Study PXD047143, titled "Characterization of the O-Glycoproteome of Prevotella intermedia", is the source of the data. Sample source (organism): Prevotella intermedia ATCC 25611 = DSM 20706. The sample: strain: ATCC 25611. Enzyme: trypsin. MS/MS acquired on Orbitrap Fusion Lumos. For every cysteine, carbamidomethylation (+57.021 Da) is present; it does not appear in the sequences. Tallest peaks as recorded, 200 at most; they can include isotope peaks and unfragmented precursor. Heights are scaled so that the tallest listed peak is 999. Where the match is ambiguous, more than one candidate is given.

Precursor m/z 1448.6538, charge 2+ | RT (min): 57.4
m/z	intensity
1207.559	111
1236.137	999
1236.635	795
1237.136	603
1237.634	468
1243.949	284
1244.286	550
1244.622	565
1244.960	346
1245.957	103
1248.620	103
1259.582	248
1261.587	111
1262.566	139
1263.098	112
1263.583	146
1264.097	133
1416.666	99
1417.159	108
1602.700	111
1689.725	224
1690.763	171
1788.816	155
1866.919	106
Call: GM(+15.99)ELIASENFVSDEVMQAM(+15.99)GSYLTNK - less likely, 35%; GM(+15.99)ELIASENFVSDEVM(+15.99)QAMGSYLTNK - less likely, 25%
Fragment matches under the best match: 1207.559 is b11, 1259.582 is y11, 1602.700 is y14, 1689.725 is y15, 1788.816 is y16